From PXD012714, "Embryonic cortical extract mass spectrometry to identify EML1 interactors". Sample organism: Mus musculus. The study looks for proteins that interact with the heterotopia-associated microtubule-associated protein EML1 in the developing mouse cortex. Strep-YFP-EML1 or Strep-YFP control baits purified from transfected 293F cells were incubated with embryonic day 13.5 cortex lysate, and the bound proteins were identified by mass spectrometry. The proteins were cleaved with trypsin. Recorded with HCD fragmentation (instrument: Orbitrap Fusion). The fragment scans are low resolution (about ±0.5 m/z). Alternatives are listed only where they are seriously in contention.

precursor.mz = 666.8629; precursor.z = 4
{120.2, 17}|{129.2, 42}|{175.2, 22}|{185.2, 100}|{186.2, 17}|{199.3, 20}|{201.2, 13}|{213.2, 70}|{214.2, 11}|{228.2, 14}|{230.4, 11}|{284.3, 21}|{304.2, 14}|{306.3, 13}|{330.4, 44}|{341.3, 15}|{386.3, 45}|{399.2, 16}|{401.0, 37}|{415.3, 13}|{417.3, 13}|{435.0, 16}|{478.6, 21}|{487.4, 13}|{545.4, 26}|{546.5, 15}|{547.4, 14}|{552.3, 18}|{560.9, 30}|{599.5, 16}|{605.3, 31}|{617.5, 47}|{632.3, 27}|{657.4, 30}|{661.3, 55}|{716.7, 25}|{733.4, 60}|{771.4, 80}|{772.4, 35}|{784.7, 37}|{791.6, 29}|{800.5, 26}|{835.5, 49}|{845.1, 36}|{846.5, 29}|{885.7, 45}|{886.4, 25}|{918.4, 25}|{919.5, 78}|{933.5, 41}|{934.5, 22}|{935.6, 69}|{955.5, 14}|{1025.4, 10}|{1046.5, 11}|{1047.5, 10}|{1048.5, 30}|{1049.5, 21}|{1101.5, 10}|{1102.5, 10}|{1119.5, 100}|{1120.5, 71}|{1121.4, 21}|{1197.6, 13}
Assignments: [(545.4, "y4"), (771.4, "y6"), (386.3, "y6^2+"), (918.4, "y7"), (1046.5, "y8"), (716.7, "y12^2+"), (846.5, "y14^2+"), (933.5, "y16^2+"), (886.4, "b8"), (487.4, "b9^2+"), (560.9, "b10^2+"), (617.5, "b11^2+"), (632.3, "b17^3+"), (129.2, "y1-H2O"), (399.2, "y3-NH3"), (657.4, "y5-NH3"), (955.5, "b9-H2O"), (1102.5, "b10-H2O"), (199.3, "a2"), (120.2, "imm. F"), (772.4, "y6 isotope")]
Interpretation: LLHQHGISSFLVTNAQFPEEIRK (good, 90%)
PTMs: none; Formula: C121H190N34O34; Precursor mass error: +1.5 ppm; Explained intensity: 31%; Species: Mus musculus; Neutral mass: 2663.422 Da